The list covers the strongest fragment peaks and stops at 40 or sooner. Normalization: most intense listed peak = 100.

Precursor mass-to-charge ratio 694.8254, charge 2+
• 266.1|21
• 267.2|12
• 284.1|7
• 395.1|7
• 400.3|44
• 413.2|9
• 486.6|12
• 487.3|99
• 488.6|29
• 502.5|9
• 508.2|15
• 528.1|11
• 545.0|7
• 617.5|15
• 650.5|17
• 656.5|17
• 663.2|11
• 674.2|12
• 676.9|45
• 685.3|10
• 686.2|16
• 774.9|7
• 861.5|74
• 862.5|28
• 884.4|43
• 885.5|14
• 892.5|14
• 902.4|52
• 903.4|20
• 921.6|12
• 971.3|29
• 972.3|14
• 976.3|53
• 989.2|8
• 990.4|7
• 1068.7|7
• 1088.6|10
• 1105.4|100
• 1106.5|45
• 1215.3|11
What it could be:
#1 [+42.0106]-LQEDPNYSPQR (60%)
#2 something unlisted (40%)
Neutral mass: 1387.636 Da
Marked peaks:
400.3,y(3)
487.3,y(4)
650.5,y(5)
861.5,y(7)
976.3,y(8)
1105.4,y(9)
617.5,y(10) 2+
284.1,b(2)
413.2,b(3)
528.1,b(4)
902.4,b(7)
1088.6,y(9)-NH3
266.1,b(2)-H2O
395.1,b(3)-H2O
884.4,b(7)-H2O
971.3,b(8)-H2O
1068.7,b(9)-H2O
686.2,parent-H2O 2+
862.5,y(7) 13C
903.4,b(7) 13C
972.3,b(8)-H2O 13C
1106.5,y(9) 13C

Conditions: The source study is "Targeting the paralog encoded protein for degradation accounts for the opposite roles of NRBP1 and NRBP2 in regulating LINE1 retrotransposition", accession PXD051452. Derived from Homo sapiens. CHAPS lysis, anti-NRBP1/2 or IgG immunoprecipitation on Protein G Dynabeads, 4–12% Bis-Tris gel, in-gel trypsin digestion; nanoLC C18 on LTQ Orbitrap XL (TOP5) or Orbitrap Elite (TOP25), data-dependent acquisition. Sample conditions: strain: MCF-7; material: cells; extract: immunoprecipitate, in-gel trypsin digest. The digest was prepared with trypsin. Fragments were measured at unit resolution, so match them within 0.5 m/z.